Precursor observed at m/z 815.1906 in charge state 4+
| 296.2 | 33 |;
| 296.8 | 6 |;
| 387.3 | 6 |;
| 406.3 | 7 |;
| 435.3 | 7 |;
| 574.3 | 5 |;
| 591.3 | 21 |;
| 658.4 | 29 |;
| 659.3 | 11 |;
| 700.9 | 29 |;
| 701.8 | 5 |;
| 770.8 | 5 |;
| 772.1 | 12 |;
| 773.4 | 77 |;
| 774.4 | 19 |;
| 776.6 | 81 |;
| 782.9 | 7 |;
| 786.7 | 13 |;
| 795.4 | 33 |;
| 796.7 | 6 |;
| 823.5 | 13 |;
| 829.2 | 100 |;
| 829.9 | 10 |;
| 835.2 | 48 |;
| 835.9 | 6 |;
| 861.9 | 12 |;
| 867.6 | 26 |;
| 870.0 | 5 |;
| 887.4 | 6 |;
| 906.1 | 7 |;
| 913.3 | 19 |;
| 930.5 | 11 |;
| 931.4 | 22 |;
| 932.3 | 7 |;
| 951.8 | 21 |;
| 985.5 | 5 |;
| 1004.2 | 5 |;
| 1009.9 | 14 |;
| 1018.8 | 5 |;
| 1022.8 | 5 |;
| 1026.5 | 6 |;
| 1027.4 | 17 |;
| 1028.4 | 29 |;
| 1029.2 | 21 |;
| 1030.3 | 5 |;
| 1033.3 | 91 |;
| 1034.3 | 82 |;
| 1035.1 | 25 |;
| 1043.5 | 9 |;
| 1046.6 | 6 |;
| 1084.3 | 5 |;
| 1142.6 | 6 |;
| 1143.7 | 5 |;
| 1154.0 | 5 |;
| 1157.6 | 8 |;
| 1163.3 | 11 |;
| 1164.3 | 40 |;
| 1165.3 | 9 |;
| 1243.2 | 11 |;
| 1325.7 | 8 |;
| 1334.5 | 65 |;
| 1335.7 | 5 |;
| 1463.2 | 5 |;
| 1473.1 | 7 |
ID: [TMTpro]-THDDGTPEK[TMTpro]PFGHALVAGIDRYPR
Reliability: almost certain
PTMs: a TMTpro tag on the N-terminus and a TMTpro tag on K9
Molecular formula: C133[13C]14H227N37[15N]4O42
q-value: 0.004
From protein: 60S ribosomal protein L27 (RpL27, Q9VBN5)
Protein's organism: Drosophila melanogaster
Measured neutral mass: 3256.733 Da
Order taken from the database: G5-T6, F11-L15, V16-D20, Y22-R24
Assignments: 296.2 [y4²⁺], 387.3 [b4²⁺], 406.3 [b1], 435.3 [y3], 574.3 [y4-NH3], 591.3 [y4], 658.4 [b3], 659.3 [b3 isotope], 773.4 [b4], 774.4 [b4 isotope], 776.6 [y18³⁺], 786.7 [y14²⁺], 795.4 [b9²⁺], 829.2 [y20³⁺], 835.2 [y15²⁺], 867.6 [y21³⁺], 906.1 [y22³⁺], 913.3 [b6-H2O], 930.5 [y8-NH3], 931.4 [b6], 932.3 [b6 isotope], 951.8 [y23³⁺], 1028.4 [b7], 1029.2 [b7 isotope], 1046.6 [y9], 1142.6 [y10-NH3], 1143.7 [y10-NH3 isotope], 1157.6 [b8], 1164.3 [y18²⁺], 1243.2 [y20²⁺], 1334.5 [b20²⁺]

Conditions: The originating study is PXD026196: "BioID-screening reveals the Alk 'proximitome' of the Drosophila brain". Organism(s): Drosophila melanogaster. The study maps proteins in proximity to the receptor tyrosine kinase Alk in the Drosophila larval brain by in vivo proximity labelling with BirA*, TurboID and miniTurbo fused to endogenous Alk via CRISPR/Cas9 knock-in. Biotinylated proteins were enriched on streptavidin and quantified by multiplexed TMTpro LC-MS/MS against control brains. The sample: material: larval brain; extract: streptavidin pull-down of biotinylated proteins. The digestion used trypsin. The instrument in this experiment was Orbitrap Fusion Lumos; ions were fragmented by CID. Fragment tolerance: 0.5 m/z.